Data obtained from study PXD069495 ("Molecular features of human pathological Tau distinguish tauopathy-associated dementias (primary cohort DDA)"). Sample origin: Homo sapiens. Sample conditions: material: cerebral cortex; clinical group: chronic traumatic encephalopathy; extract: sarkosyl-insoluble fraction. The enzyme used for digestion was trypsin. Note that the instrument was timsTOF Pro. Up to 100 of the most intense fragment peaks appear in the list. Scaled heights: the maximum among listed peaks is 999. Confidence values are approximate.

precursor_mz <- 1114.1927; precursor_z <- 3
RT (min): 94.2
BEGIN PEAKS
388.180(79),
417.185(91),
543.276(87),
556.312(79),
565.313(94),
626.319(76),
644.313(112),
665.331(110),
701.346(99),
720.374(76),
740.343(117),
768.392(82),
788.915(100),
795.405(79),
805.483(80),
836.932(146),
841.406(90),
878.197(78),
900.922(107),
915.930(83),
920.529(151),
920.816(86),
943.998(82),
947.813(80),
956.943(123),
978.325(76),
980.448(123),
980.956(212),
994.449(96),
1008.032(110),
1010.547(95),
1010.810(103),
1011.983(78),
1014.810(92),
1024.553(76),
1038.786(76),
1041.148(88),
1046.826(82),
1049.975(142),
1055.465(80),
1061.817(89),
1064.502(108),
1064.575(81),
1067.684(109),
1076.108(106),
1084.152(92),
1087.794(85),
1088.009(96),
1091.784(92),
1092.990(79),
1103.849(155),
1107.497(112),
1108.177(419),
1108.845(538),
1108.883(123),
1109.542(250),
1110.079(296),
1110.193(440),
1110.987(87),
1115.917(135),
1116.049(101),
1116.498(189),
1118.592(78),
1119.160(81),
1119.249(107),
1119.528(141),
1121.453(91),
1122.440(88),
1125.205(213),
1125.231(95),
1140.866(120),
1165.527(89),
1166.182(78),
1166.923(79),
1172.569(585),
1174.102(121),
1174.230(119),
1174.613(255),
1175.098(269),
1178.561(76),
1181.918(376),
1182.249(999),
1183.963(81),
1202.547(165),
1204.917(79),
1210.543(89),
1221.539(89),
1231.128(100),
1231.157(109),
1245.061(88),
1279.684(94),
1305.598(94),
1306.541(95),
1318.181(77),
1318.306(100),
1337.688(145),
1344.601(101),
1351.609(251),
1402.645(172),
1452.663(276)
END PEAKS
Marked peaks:
y18++: 836.932
y20++: 943.998
y21++: 1008.032
prec-NH3+++: 1108.177
y23++: 1110.079
y24++: 1174.102
y24++ isotope: 1174.613
Match: EAESC(+71.04)DC(+71.04)LQGFQLTHSLGGGTGSGMGTLLISK isolated at M+1 (confidence 0.30) or EAESC(+71.04)DC(+71.04)LQ(+0.98)GFQLTHSLGGGTGSGMGTLLISK (confidence 0.15) or EAESC(+71.04)DC(+71.04)LQ(+0.98)GFQLTHSLGGGTGSGMGTLLLSK (confidence 0.15)